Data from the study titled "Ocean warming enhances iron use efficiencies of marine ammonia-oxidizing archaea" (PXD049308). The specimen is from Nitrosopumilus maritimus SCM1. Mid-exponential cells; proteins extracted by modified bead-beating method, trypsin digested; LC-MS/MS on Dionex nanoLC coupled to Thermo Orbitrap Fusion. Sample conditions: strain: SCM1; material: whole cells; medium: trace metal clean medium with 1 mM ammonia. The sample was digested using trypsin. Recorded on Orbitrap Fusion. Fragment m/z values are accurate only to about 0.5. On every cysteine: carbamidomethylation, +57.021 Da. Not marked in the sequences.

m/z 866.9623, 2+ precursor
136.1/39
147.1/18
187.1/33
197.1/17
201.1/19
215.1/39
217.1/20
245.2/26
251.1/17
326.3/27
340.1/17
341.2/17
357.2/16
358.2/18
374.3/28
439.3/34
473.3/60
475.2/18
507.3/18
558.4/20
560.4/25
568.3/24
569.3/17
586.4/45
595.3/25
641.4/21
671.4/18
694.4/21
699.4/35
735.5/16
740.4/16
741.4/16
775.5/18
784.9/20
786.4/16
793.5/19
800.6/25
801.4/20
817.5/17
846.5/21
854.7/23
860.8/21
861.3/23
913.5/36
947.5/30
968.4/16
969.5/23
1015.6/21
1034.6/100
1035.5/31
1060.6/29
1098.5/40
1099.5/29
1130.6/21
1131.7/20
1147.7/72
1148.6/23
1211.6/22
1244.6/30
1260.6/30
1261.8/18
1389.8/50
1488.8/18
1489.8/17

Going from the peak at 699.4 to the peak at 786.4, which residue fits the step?
Between the peaks lies a gap of 87.0, matching serine (S), for which the residue mass is 87.0.

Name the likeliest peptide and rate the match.
FPVEIISTGNDSVNLK
How sure: 0.99

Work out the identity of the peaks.
- y10, 1034.6
- y11, 1147.7
- y4, 473.3
- y13, 1389.8
- b5, 586.4
- b6, 699.4
- y10 iso1, 1035.5
- y9, 947.5
- b12 or y12, 1260.6
- y3, 374.3
- b3-H2O, 326.3
- b2, 245.2
- y5, 560.4
- b5-H2O, 568.3
- y11 iso1, 1148.6
- y11-NH3, 1130.6
- y8, 846.5
- a2, 217.1
- a5, 558.4
- y15++, 793.5
- y1, 147.1
- y14, 1488.8
- a6, 671.4
- y14 iso1, 1489.8
- b7, 786.4
- y3-NH3, 357.2

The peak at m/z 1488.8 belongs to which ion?
The identity of the m/z 1488.8 peak is y14: the last 14 residues (VEIISTGNDSVNLK), charge 1+.

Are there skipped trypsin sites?
The peptide contains none.